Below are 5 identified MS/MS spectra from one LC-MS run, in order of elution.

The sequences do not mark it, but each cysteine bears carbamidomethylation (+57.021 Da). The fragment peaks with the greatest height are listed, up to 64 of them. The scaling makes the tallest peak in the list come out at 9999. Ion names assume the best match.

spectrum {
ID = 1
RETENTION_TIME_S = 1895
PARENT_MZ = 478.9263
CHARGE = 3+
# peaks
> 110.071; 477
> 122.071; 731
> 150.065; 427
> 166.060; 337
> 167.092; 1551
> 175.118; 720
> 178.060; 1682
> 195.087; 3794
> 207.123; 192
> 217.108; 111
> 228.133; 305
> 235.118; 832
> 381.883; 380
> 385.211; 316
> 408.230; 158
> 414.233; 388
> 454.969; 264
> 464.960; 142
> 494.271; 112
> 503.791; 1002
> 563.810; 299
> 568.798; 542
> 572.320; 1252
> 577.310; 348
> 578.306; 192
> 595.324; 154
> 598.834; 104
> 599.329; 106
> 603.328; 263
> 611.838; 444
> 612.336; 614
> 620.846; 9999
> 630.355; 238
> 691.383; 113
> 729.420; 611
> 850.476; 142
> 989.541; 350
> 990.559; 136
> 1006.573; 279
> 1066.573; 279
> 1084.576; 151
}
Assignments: 175.118 y(1) +R; 595.324 y(4) +TYR; 1006.573 y(8); 503.791 y(8)^2+; 572.320 y(9)^2+ +H; 381.883 y(9)^3+; 620.846 y(10)^2+ +P; 414.233 y(10)^3+; 195.087 b(2) +GH; 578.306 y(4)-NH3; 691.383 y(5)-NH3; 989.541 y(8)-NH3; 563.810 y(9)-NH3^2+; 611.838 y(10)-H2O^2+; 612.336 y(10)-NH3^2+; 167.092 a(2); 207.123 internal HP-CO; 235.118 internal HP; 110.071 imm. H
Sequence: GHPHGLQITYRR (confidence 90%)

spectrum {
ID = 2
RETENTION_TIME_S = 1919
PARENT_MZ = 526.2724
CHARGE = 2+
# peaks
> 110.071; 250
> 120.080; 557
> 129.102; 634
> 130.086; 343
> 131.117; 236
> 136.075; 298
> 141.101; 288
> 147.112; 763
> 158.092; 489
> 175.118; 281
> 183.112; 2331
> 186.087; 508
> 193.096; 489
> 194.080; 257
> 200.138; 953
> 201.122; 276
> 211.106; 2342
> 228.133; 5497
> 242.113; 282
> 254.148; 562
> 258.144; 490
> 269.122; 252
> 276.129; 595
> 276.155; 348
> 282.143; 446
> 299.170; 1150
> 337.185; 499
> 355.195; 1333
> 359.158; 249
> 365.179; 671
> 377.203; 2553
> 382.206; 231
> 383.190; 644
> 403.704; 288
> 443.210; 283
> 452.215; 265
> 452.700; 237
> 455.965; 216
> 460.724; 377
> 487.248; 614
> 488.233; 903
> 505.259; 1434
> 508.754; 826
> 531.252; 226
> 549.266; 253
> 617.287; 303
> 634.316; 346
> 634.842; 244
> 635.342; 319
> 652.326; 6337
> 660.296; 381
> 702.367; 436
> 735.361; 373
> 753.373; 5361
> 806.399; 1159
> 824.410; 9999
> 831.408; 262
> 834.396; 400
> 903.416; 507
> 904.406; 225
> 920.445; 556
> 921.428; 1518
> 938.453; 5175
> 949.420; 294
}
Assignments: 147.112 y(1) +K; 276.155 y(2) +E; 377.203 y(3) +T; 505.259 y(4) +Q; 652.326 y(5) +F; 753.373 y(6) +T; 824.410 y(7) +A; 938.453 y(8) +N; 228.133 b(2) +LN; 299.170 b(3) +A; 129.102 y(1)-H2O; 130.086 y(1)-NH3; 258.144 y(2)-H2O; 487.248 y(4)-H2O; 488.233 y(4)-NH3; 634.316 y(5)-H2O; 735.361 y(6)-H2O; 806.399 y(7)-H2O; 403.704 y(7)-H2O^2+; 920.445 y(8)-H2O; 921.428 y(8)-NH3; 460.724 y(8)-H2O^2+; 211.106 b(2)-NH3; 282.143 b(3)-NH3; 382.206 b(4)-H2O; 383.190 b(4)-NH3; 200.138 a(2); 158.092 internal NA-CO; 186.087 internal NA; 120.080 imm. F
Sequence: LNATFQTEK (confidence 99%)

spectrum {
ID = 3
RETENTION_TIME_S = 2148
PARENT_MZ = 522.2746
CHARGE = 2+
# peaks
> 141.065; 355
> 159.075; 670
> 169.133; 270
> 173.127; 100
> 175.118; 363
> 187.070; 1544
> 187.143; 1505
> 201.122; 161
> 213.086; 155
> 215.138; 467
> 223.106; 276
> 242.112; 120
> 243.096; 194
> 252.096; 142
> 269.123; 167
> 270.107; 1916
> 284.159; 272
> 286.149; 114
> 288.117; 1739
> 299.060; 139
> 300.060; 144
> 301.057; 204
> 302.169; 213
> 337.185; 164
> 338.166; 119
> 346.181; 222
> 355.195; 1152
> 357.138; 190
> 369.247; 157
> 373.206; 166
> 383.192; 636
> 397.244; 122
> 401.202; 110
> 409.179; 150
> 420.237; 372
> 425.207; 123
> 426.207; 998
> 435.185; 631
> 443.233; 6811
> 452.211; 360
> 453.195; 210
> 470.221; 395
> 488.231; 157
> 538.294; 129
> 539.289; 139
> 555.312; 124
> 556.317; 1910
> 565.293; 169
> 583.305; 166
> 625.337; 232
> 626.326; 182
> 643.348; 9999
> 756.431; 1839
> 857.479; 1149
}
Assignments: 175.118 y(1) +R; 346.181 y(3) +GN; 443.233 y(4) +P; 556.317 y(5) +L; 643.348 y(6) +S; 756.431 y(7) +I; 857.479 y(8) +T; 187.070 b(2) +GE; 288.117 b(3) +T; 401.202 b(4) +I; 488.231 b(5) +S; 426.207 y(4)-NH3; 539.289 y(5)-NH3; 625.337 y(6)-H2O; 626.326 y(6)-NH3; 420.237 y(8)-H2O^2+; 270.107 b(3)-H2O; 383.192 b(4)-H2O; 470.221 b(5)-H2O; 583.305 b(6)-H2O; 159.075 a(2); 373.206 a(4); 173.127 internal IS-CO; 187.143 internal TI-CO; 201.122 internal IS; 215.138 internal TI; 269.123 internal PGN; 284.159 internal TIS-H2O; 302.169 internal TIS; 355.195 internal SLPG
Sequence: GETISLPGNR (confidence 99%)

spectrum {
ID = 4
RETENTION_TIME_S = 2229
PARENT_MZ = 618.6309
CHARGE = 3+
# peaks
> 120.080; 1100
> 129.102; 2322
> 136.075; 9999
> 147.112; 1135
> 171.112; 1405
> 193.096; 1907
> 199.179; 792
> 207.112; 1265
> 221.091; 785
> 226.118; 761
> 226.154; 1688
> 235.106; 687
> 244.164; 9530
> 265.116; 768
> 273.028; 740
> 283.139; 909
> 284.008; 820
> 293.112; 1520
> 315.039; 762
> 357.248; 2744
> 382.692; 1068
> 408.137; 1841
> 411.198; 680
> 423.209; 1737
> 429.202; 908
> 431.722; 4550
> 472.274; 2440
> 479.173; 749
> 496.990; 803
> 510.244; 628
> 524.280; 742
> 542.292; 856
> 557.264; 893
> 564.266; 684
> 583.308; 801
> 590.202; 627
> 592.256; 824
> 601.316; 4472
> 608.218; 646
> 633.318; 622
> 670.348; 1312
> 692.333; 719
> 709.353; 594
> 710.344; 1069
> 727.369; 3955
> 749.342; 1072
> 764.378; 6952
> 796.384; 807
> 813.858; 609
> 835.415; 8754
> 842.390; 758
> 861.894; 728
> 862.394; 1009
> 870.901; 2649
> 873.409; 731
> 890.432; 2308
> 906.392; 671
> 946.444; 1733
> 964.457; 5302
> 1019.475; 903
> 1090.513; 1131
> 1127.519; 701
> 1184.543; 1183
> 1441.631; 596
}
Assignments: 147.112 y(1) +K; 244.164 y(2) +P; 357.248 y(3) +L; 472.274 y(4) +D; 601.316 y(5) +E; 764.378 y(6) +Y; 382.692 y(6)^2+; 835.415 y(7) +A; 964.457 y(8) +E; 1127.519 y(9) +Y; 564.266 y(9)^2+; 1184.543 y(10) +G; 1441.631 y(12) +EQ; 842.390 y(14)^2+ +NK; 870.901 y(15)^2+ +G; 171.112 b(2) +LG; 542.292 b(5) +NKE; 670.348 b(6) +Q; 727.369 b(7) +G; 890.432 b(8) +Y; 1019.475 b(9) +E; 510.244 b(9)^2+; 1090.513 b(10) +A; 129.102 y(1)-H2O; 226.154 y(2)-H2O; 583.308 y(5)-H2O; 946.444 y(8)-H2O; 861.894 y(15)-H2O^2+; 862.394 y(15)-NH3^2+; 524.280 b(5)-H2O; 709.353 b(7)-H2O; 710.344 b(7)-NH3; 873.409 b(8)-NH3; 193.096 internal GY-CO; 207.112 internal AY-CO; 221.091 internal GY; 235.106 internal AY; 265.116 internal YE-CO; 293.112 internal YE; 408.137 internal YED; 479.173 internal AYED; 136.075 imm. Y
Sequence: LGNKEQGYEAYEDLPK (confidence 99%)

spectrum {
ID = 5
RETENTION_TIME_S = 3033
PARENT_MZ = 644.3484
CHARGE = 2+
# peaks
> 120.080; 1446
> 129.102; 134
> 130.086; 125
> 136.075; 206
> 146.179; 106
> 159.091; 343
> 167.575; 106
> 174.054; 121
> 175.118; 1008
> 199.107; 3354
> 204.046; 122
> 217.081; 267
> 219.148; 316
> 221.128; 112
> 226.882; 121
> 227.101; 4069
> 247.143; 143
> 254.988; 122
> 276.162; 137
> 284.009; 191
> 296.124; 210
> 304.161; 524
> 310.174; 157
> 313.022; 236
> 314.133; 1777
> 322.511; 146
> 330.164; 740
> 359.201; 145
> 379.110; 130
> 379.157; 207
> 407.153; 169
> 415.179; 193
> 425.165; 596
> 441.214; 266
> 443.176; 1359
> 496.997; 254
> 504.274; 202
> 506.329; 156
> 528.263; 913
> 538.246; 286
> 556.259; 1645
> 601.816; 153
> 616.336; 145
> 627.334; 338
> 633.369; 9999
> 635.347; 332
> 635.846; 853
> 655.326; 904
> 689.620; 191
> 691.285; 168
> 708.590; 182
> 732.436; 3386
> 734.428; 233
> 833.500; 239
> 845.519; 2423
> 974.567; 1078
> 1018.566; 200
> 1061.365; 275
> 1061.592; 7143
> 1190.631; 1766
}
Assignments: 175.118 y(1) +R; 276.162 y(2) +T; 633.369 y(5) +PFL; 732.436 y(6) +V; 845.519 y(7) +L; 974.567 y(8) +E; 1061.592 y(9) +S; 1190.631 y(10) +E; 227.101 b(2) +PE; 314.133 b(3) +S; 443.176 b(4) +E; 556.259 b(5) +L; 655.326 b(6) +V; 616.336 y(5)-NH3; 296.124 b(3)-H2O; 425.165 b(4)-H2O; 538.246 b(5)-H2O; 199.107 a(2); 415.179 a(4); 528.263 a(5); 627.334 a(6); 635.347 p-H2O^2+; 217.081 internal ES; 330.164 internal SEL; 120.080 imm. F
Sequence: PESELVPFLTR (confidence 99%)

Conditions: Sample species: Homo sapiens. Peptide fragmentation: HCD.